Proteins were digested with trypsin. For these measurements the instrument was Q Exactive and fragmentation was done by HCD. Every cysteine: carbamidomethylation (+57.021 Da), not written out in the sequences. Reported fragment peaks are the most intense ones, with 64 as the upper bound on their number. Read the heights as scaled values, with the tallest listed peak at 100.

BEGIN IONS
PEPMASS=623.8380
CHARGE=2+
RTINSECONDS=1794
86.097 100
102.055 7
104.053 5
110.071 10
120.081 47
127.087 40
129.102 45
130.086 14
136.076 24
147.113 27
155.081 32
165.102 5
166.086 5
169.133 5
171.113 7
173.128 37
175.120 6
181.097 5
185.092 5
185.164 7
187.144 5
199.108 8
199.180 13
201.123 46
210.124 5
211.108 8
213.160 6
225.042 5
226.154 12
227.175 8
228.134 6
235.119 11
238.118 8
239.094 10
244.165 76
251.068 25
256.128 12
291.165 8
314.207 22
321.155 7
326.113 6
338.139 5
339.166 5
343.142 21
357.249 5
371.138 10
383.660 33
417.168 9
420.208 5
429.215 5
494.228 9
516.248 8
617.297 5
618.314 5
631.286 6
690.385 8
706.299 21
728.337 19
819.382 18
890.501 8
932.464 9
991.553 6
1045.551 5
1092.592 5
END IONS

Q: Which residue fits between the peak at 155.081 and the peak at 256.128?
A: Difference 101.047, in line with threonine (T) (residue mass 101.048).

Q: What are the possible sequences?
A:
* GPTTSLTMTIPK (confidence 99%)

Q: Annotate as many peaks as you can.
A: 147.113 [y1], 244.165 [y2], 357.249 [y3], 690.385 [y6], 890.501 [y8], 991.553 [y9], 1092.592 [y10], 155.081 [b2], 256.128 [b3], 129.102 [y1-H2O], 130.086 [y1-NH3], 226.154 [y2-H2O], 238.118 [b3-H2O], 339.166 [b4-H2O], 127.087 [a2], 228.134 [a3], 86.097 [imm L/I], 104.053 [imm M]

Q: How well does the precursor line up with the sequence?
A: Compared with the calculated m/z (623.8392), the error amounts to -1.9 ppm.

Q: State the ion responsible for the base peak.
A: m/z 86.097 is assigned as imm L/I, that is, the immonium ion of leucine or isoleucine.

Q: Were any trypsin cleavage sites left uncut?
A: None.

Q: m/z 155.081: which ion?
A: The m/z 155.081 peak is b2, meaning the first 2 residues (GP), charge 1+.